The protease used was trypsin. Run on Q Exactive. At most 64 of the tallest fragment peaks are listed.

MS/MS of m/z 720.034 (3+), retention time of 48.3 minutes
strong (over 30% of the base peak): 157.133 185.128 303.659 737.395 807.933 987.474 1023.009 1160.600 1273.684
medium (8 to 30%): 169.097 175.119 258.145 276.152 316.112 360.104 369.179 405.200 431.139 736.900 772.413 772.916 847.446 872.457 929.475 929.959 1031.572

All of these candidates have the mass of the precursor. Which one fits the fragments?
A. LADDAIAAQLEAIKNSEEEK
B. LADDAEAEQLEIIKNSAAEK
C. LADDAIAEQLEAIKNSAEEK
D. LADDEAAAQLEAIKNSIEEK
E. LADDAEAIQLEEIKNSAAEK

D; LADDEAAAQLEAIKNSIEEK. Looking at matched b and y ions, we get 7 for A, 8 for B, 7 for C, 14 for D and 8 for E.

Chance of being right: 99%
Peak annotations: [(276.15, "y2"), (405.20, "y3"), (847.45, "y7"), (1031.57, "y9"), (1160.60, "y10"), (1273.68, "y11"), (736.90, "y13++"), (772.41, "y14++"), (807.93, "y15++"), (872.46, "y16++"), (929.96, "y17++"), (987.47, "y18++"), (1023.01, "y19++"), (185.13, "b2"), (258.15, "y2-H2O"), (157.13, "a2"), (316.11, "int(DEA)"), (360.10, "int(DDE)"), (431.14, "int(ADDE)"), (772.92, "y14++ iso1")]